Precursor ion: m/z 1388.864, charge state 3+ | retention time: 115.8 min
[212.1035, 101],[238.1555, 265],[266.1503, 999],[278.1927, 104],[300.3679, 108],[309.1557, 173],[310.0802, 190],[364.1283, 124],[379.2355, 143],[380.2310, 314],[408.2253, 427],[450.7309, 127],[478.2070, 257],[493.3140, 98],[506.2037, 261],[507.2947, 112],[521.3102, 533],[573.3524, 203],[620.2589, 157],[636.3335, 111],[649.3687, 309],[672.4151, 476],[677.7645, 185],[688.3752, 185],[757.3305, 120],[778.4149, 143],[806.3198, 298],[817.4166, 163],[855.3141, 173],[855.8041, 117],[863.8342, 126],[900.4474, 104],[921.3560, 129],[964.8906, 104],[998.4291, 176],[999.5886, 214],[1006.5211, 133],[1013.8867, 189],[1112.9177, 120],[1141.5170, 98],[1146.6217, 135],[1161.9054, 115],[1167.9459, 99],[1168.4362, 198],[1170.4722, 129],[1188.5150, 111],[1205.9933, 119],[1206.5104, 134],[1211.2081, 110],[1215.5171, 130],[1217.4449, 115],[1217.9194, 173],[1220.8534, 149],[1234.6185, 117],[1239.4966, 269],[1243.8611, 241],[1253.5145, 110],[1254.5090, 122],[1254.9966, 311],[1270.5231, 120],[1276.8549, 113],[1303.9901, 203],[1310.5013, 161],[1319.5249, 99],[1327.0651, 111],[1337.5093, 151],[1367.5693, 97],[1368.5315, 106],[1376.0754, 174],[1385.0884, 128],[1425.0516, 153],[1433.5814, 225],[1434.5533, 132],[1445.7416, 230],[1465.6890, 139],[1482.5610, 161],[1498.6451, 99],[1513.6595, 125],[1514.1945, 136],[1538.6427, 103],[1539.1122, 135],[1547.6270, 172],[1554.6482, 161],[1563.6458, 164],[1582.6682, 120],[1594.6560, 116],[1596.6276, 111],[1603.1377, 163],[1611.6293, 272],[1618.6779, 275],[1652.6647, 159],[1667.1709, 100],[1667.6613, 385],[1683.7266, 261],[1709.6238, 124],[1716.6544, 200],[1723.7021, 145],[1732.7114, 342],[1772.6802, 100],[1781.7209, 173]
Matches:
* AAS[+79.9663]PVLQEDIDIEGVQS[+79.9663]EGQDNGAEDS[+79.9663]GDT[+79.9663]EDELRR (prob. 0.85)
Modifications: phosphorylation on S3, phosphorylation on S17, phosphorylation on S27 and phosphorylation on T30
Formula: C154H250N46O81P4
Theoretical neutral mass: 4163.5808 Da
Matched intensity: 30%
From protein: DNA repair protein XRCC1 (XRCC1, P18887)
Position in protein: 459-494
Fragment matches:
ion	m/z
b_6-H3PO4	521.31
b_5-H3PO4	408.23
b_7-H3PO4	649.37
y_14-H3PO4 2+	806.32
y_14-H3PO4	1611.63
y_10-H3PO4	1239.50
b_5	506.20
a_5	478.21
y_4	573.35
b_3	310.08
y_11-H3PO4 2+	677.76
y_5	688.38
y_7	998.43
b_4-H3PO4	309.16
y_14 2+	855.31
y_6	817.42
y_10-H3PO4 2+	620.26
b_8-H3PO4	778.41
b_10-H3PO4	1006.52
y_9	1170.47
y_7-H3PO4 2+	450.73
internal S[+79.9663]PV	364.13
y_14	1709.62
b_12-H3PO4	1234.62
y_7-H3PO4	900.45
b_3-H3PO4	212.10

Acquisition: The sample under study is from Homo sapiens. The sample: strain: Jurkat (CD22BBz CAR clone) co-incubated with NALM6; material: cells; time: 15 min co-incubation; extract: phosphopeptides (TiO2 and Fe-NTA enrichment); fraction: high pH fraction 6. For digestion, trypsin was used. The spectra come from Q Exactive HF-X, and fragmentation was by HCD.